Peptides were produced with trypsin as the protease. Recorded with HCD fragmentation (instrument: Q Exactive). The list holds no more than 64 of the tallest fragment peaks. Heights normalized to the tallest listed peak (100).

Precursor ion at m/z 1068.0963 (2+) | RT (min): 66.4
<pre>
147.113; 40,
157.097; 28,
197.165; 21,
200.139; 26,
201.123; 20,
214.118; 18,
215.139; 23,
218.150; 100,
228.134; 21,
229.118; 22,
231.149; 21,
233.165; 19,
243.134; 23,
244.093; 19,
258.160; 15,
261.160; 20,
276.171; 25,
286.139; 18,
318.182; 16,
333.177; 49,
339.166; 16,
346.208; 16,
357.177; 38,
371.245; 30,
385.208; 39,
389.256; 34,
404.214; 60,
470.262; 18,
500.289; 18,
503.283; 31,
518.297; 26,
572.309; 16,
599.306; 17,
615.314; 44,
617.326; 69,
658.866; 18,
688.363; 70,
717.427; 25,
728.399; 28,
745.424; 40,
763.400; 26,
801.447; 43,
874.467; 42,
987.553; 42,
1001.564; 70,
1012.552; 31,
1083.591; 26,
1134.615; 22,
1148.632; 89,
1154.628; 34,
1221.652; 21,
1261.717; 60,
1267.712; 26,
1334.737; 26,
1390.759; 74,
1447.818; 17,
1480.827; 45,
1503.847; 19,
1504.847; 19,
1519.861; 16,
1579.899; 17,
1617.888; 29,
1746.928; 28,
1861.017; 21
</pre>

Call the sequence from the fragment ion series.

Precursor: m/z 1068.0963; charge: 2+; neutral mass: 2134.178 Da.

From the C-terminus, the y series, with water plus one proton (19.018) as its origin:
y1 147.113: +128.095 = K
y2 218.150: +71.037 = A
y3 333.177: +115.027 = D
y4 404.214: +71.037 = A
y5 503.283: +99.069 = V
y6 617.326: +114.043 = N
y7 688.363: +71.037 = A
y8 801.447: +113.084 = L/I
y10 1001.564: +200.117 = a gap that may be L/I + S, or T + V (this step gives no order)
y11 1148.632: +147.068 = F
y12 1261.717: +113.085 = L/I
y13 1390.759: +129.042 = E
y14 1503.847: +113.088 = L/I
y15 1617.888: +114.041 = N
y16 1746.928: +129.040 = E
Delta (MH+ - last y): 388.26 = a gap of unknown composition

The b-ion series, read from the N-terminus, with a start of 1.007 (one proton):
b2 276.171: +275.164 = a gap that may be F + K (this step gives no order)
b3 389.256: +113.085 = L/I
b4 518.297: +129.041 = E
b6 745.424: +227.127 = a gap that may be A + R, or L/I + N, or Q + V (this step gives no order)
b7 874.467: +129.043 = E
b8 987.553: +113.086 = L/I
b9 1134.615: +147.062 = F
b10 1221.652: +87.037 = S
b11 1334.737: +113.085 = L/I
b12 1447.818: +113.081 = L/I

These steps get as far as <gap 275.164>LENLELFSLLANVADAK, leaving the gaps open. L is written for L/I.

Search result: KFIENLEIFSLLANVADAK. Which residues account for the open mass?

275.164 = KF (calculated 275.163)
Peptide mass: 2134.167 Da (calculated).

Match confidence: near certain, 99%
Peaks accounted for: y1 = 147.113, y2 = 218.150, y3 = 333.177, y4 = 404.214, y5 = 503.283, y6 = 617.326, y7 = 688.363, y8 = 801.447, y10 = 1001.564, y11 = 1148.632, y12 = 1261.717, y13 = 1390.759, y14 = 1503.847, y15 = 1617.888, y16 = 1746.928, b2 = 276.171, b3 = 389.256, b4 = 518.297, b6 = 745.424, b7 = 874.467, b8 = 987.553, b9 = 1134.615, b10 = 1221.652, b11 = 1334.737, b12 = 1447.818, y2-H2O = 200.139, y2-NH3 = 201.123, b2-H2O = 258.160, b3-H2O = 371.245, b4-H2O = 500.289, b5-NH3 = 615.314, b6-NH3 = 728.399, b11-H2O++ = 658.866, a6 = 717.427, internal NV = 214.118, internal IE-CO = 215.139, internal NL = 228.134, internal FI-CO = 233.165, internal IE = 243.134, internal EN = 244.093, internal FI = 261.160, internal VAD = 286.139, internal IEN-H2O = 339.166, internal IEN = 357.177, internal IENL = 470.262, y14 iso1 = 1504.847